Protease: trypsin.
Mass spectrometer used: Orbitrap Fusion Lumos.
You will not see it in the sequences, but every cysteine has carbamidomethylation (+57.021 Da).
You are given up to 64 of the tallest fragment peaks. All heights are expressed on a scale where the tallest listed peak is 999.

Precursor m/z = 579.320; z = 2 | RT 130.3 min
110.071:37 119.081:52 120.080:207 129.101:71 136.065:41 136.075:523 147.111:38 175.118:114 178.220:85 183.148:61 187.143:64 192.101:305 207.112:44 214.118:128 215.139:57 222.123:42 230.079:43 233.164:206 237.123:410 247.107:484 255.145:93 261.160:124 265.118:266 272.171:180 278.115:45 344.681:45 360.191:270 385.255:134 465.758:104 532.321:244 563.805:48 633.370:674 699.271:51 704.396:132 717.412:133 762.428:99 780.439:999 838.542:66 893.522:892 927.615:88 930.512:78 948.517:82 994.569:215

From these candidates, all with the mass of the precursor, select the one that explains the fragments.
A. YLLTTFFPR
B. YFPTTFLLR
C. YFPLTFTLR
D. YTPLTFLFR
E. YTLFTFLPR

E. Ion types: b and y; matched: 3 for A, 2 for B, 2 for C, 4 for D and 9 for E.

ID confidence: 99%
Peak assignments: {"F immonium": 120.080, "Y immonium": 136.075, "y1": 175.118, "internal TL-CO": 187.143, "internal TL": 215.139, "internal LF-CO": 233.164, "a2": 237.123, "b2-H2O": 247.107, "y2-NH3": 255.145, "internal LF": 261.160, "b2": 265.118, "y2": 272.171, "b3-H2O": 360.191, "y3": 385.255, "y4": 532.321, "y5": 633.370, "y6-H2O": 762.428, "y6": 780.439, "y7": 893.522, "y8": 994.569}